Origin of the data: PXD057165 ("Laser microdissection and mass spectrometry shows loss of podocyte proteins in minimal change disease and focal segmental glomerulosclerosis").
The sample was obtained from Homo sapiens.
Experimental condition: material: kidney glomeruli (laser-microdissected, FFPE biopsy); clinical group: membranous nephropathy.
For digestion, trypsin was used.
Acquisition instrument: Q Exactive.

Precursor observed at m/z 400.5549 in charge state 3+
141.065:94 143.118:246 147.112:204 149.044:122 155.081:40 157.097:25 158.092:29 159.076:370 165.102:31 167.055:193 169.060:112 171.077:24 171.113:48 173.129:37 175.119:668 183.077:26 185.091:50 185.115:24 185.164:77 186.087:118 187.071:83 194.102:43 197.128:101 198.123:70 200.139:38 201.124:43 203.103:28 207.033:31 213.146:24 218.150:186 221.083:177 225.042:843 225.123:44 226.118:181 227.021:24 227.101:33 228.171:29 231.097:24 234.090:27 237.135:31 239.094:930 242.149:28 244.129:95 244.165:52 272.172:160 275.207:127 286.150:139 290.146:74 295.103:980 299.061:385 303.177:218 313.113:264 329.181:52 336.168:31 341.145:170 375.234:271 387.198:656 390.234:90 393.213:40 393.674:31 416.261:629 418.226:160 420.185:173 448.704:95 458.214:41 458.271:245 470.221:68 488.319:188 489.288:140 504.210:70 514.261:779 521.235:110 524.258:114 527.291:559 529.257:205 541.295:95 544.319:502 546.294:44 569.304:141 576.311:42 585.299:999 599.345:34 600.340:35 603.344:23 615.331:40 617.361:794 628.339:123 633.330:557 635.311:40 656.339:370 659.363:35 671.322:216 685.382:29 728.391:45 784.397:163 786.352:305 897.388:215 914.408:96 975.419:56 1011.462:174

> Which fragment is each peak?
y1 +R (175.119) | y2 +Q (303.177) | y3 +L (416.261) | y4 +Q (544.319) | b4 (514.261) | b5 +A (585.299) | b6 +A (656.339) | b7 +Q (784.397) | y1-NH3 (158.092) | y2-NH3 (286.150) | y4-NH3 (527.291) | a6 (628.339)

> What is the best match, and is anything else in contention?
LREDAAQLQR
Match confidence: confident
Next best: nothing close

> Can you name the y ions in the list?
y1, y2, y3 and y4.

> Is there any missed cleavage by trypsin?
Missed after R2; count 1.

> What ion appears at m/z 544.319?
m/z 544.319, ion y4, the last 4 residues (QLQR), charge 1+.

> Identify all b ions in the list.
b4, b5, b6 and b7.